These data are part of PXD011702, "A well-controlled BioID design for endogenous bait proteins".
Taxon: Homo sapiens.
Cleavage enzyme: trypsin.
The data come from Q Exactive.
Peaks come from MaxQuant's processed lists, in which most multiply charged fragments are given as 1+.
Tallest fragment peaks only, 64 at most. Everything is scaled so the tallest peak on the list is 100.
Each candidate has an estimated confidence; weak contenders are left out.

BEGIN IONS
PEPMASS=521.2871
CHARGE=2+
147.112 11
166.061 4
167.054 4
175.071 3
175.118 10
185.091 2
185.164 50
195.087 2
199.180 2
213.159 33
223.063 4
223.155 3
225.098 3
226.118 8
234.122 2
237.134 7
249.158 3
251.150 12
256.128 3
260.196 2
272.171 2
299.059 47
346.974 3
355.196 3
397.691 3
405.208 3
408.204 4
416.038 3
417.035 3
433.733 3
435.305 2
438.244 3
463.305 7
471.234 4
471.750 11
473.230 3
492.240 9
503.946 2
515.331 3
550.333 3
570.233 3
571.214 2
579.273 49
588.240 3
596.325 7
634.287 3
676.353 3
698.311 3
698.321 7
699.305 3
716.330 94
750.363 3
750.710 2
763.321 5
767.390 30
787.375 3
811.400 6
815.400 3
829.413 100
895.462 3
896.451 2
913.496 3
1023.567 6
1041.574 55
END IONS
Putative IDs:
1. VILHSSSGNK (very strong, 99%)
Mods: none; Chemical formula: C44H76N14O15; Intensity explained: 60%; Backbone bonds with an ion: 7 of 9; Protein match: Structural maintenance of chromosomes flexible hinge domain-containing protein 1 (SMCHD1, A6NHR9); Species: Homo sapiens; Precursor neutral mass: 1040.560 Da
Peak labels:
m/z 147.112: y1
m/z 175.071: internal-SS
m/z 185.164: a2
m/z 213.159: b2
m/z 223.155: internal-LH-CO
m/z 225.098: internal-HS
m/z 251.150: internal-LH
m/z 405.208: y4
m/z 435.305: a4
m/z 463.305: b4
m/z 471.750: y9++
m/z 492.240: y5
m/z 550.333: b5
m/z 579.273: y6
m/z 698.321: y7-H2O
m/z 699.305: y7-NH3
m/z 716.330: y7
m/z 811.400: y8-H2O
m/z 829.413: y8
m/z 895.462: b9